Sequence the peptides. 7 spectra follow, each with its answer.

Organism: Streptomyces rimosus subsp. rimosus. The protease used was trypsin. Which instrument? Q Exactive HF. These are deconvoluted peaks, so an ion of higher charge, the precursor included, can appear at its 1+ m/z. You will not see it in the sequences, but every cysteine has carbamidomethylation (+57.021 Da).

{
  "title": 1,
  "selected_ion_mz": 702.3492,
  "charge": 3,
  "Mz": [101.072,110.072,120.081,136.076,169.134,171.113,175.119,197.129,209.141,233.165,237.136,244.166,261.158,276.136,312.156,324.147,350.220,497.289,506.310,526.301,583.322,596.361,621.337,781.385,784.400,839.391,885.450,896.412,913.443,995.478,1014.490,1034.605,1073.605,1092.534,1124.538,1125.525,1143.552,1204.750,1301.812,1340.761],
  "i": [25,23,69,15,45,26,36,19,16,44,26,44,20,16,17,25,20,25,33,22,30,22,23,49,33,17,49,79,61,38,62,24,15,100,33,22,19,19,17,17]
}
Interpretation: HVIFVDSDVPVDGESFVSR at M+1 - fairly high
Identified fragments: 175.12 y1, 781.39 y7, 896.41 y8, 995.48 y9, 1092.53 y10, 237.14 b2, 350.22 b3, 497.29 b4, 596.36 b5, 913.44 b8, 209.14 a2, 885.45 a8, 169.13 internal VP-CO, 197.13 internal VP, 233.17 internal IF-CO, 261.16 internal IF, 312.16 internal DVP, 110.07 H immonium, 120.08 F immonium

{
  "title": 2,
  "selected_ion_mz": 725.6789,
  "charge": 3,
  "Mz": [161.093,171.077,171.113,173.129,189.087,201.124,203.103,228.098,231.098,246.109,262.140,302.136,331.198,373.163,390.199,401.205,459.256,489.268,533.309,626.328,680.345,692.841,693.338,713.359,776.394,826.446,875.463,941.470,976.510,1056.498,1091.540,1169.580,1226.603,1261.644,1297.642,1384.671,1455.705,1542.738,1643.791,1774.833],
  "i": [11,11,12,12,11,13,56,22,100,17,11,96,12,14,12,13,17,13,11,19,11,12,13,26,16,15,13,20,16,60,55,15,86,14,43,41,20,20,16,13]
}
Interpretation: TEAVMTSASAGIDDLSHVQDK - high
Identified fragments: 262.14 y2, 390.20 y3, 489.27 y4, 626.33 y5, 713.36 y6, 826.45 y7, 941.47 y8, 1056.50 y9, 1169.58 y10, 1226.60 y11, 1297.64 y12, 1384.67 y13, 692.84 y13 2+, 1455.71 y14, 1542.74 y15, 1643.79 y16, 1774.83 y17, 231.10 b2, 302.14 b3, 401.21 b4, 203.10 a2, 161.09 internal TS-CO, 171.08 internal TS-H2O, 171.11 internal AV, 173.13 internal LS-CO, 189.09 internal TS, 201.12 internal LS, 228.10 internal SAS-H2O, 246.11 internal SAS, 693.34 y13 2+ isotope

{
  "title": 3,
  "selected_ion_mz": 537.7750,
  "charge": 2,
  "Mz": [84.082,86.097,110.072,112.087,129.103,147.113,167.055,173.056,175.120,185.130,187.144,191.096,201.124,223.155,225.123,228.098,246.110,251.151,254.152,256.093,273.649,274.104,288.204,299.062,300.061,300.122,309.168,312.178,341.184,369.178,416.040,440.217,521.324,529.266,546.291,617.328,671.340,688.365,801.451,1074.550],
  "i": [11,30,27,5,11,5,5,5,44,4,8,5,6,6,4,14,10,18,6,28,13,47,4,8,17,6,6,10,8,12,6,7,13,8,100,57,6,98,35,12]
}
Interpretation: DGTLAAPHHR - high
Identified fragments: 175.12 y1, 312.18 y2, 546.29 y4, 617.33 y5, 309.17 y5 2+, 688.37 y6, 801.45 y7, 173.06 b2, 274.10 b3, 529.27 b6, 671.34 y6-NH3, 256.09 b3-H2O, 369.18 b4-H2O, 440.22 b5-H2O, 246.11 a3, 1074.55 precursor, 185.13 internal LA, 86.10 L/I immonium, 110.07 H immonium, 112.09 R-NH3 immonium

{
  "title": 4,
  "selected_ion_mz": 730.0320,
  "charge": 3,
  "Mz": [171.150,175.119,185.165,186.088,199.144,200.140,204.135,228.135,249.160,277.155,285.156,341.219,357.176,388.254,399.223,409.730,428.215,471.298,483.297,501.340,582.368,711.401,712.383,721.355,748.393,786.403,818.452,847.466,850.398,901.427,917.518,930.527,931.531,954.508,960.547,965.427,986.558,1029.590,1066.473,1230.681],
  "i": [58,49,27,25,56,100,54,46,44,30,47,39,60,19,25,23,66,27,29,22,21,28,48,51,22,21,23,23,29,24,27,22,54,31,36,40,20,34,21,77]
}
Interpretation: VVVGQVLADGPSTDEGEM(+15.99)ALGK - fairly high
Identified fragments: 204.14 y2, 388.25 y4, 721.36 y7, 850.40 y8, 965.43 y9, 1066.47 y10, 199.14 b2, 483.30 b5, 582.37 b6, 786.40 y8-CH4SO, 901.43 y9-CH4SO, 171.15 a2, 285.16 internal VGQ, 341.22 internal QVL, 357.18 internal LADG, 399.22 internal VLAD

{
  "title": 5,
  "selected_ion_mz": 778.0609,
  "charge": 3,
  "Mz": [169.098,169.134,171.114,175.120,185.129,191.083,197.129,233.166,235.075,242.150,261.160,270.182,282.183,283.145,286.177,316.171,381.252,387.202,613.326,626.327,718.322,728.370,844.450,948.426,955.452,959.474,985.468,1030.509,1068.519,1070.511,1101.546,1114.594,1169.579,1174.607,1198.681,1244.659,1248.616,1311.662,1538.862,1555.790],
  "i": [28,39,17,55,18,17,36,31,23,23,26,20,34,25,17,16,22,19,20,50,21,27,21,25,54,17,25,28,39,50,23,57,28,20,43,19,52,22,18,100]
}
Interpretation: LFLDENGPVVFAAQIHADGYR - fairly high
Identified fragments: 175.12 y1, 718.32 y6, 959.47 y8, 1030.51 y9, 1101.55 y10, 1248.62 y11, 261.16 b2, 233.17 a2

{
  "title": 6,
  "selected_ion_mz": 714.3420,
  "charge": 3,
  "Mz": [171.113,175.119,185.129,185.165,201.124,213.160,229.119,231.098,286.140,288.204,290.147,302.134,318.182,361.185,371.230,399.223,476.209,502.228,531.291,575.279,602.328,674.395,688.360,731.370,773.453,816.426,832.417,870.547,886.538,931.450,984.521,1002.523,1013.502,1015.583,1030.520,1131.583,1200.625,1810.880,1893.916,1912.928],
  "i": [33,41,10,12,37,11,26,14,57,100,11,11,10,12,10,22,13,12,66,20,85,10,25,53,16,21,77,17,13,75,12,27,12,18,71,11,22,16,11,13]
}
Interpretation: GLFSENADGTFGLTEAGADLR - fairly high
Identified fragments: 175.12 y1, 288.20 y2, 531.29 y5, 602.33 y6, 731.37 y7, 832.42 y8, 1002.52 y10, 171.11 b2, 318.18 b3, 984.52 y10-H2O, 1131.58 y11-H2O, 201.12 internal DL-CO, 229.12 internal DL, 231.10 internal TE, 302.13 internal TEA

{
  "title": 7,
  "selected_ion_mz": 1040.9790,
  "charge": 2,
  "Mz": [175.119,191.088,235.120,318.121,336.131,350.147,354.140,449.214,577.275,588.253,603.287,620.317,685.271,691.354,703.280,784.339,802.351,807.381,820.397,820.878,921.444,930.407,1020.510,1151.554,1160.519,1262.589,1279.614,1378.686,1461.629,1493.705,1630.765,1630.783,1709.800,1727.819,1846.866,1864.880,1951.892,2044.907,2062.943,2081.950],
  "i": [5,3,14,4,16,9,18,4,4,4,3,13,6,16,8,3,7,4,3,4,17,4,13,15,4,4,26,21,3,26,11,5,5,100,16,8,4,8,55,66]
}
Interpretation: ESHPHDVQMVTEAPNYAR - high
Identified fragments: 175.12 y1, 620.32 y5, 691.35 y6, 820.40 y7, 921.44 y8, 1020.51 y9, 1151.55 y10, 1279.61 y11, 1378.69 y12, 1493.71 y13, 1630.77 y14, 1727.82 y15, 1864.88 y16, 354.14 b3, 588.25 b5, 703.28 b6, 802.35 b7, 930.41 b8, 1160.52 b10, 603.29 y5-NH3, 1262.59 y11-NH3, 807.38 y14-NH3 2+, 1709.80 y15-H2O, 1846.87 y16-H2O, 336.13 b3-H2O, 685.27 b6-H2O, 784.34 b7-H2O, 235.12 internal HP, 350.15 internal PHD, 449.21 internal PHDV, 577.28 internal PHDVQ